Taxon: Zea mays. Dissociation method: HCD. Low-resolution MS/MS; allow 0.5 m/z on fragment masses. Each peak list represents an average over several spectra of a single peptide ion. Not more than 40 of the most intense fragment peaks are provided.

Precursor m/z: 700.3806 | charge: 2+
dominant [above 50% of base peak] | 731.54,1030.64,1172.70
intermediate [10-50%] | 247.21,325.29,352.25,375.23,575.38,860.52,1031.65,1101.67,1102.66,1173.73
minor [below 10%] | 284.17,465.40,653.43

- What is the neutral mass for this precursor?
  It comes to 1398.747 Da, via (m/z − 1.00728) × 2.

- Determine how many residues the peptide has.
  Its length is 14 residues.

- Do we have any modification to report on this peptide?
  No, nothing to report.

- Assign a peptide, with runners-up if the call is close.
  1. QVAALGEGVSLEAR - 0.99

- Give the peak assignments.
  - 352.25: b4-H2O+
- 375.23: y3+
- 465.40: b5-H2O+
- 575.38: y5+
- 731.54: y7+
- 860.52: y8+
- 1030.64: y10+
- 1031.65: y10+ 13C
- 1101.67: y11+
- 1102.66: y11+ 13C
- 1172.70: y12+
- 1173.73: y12+ 13C

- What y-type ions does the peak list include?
  y3, y5, y7, y8, y10, y11 and y12.

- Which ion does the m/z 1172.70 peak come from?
  It is y12+ at m/z 1172.70: the last 12 residues (AALGEGVSLEAR), charge 1+.